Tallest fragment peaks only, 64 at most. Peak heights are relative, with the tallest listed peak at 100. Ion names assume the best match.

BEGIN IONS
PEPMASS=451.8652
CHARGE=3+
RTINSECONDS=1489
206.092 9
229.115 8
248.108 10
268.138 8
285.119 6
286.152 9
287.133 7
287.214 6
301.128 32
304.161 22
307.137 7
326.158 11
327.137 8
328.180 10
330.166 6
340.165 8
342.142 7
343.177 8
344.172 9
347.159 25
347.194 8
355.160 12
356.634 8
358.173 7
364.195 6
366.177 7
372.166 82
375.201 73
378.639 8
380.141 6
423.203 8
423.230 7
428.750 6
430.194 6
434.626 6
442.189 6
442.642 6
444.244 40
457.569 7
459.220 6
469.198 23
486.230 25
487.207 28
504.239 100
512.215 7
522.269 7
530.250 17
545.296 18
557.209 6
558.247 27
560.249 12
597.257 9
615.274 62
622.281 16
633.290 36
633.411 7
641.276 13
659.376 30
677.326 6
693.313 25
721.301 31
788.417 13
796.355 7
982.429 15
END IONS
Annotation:
- 304.161: y2
- 375.201: y3
- 504.239: y4
- 633.290: y5
- 796.355: y6
- 982.429: y7
- 560.249: y8^2
- 372.166: b3
- 558.247: b4
- 721.301: b5
- 286.152: y2-18
- 287.133: y2-17
- 358.173: y3-17
- 486.230: y4-18
- 487.207: y4-17
- 615.274: y5-18
- 344.172: a3
- 530.250: a4
- 693.313: a5
- 301.128: internal YH
Candidate sequences:
1) AYHWYEEAER, 99%
PTMs: none; Molecular formula: C62H80N16O19; Monoisotopic mass: 1352.5786 Da; Precursor mass error: -3.5 ppm; Intensity explained: 58%; Backbone bonds with an ion: 7 of 9; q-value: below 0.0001; Taxon: Caulobacter vibrioides; Order not shown by the fragments: A1-Y2, E9-R10

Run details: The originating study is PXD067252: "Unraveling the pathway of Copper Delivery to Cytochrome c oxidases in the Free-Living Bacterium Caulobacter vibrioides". This sample is of Caulobacter vibrioides NA1000 origin. Conditions of this sample: strain: NA1000; material: whole cells. Proteolysis: trypsin. Mass spectrometer: timsTOF Pro.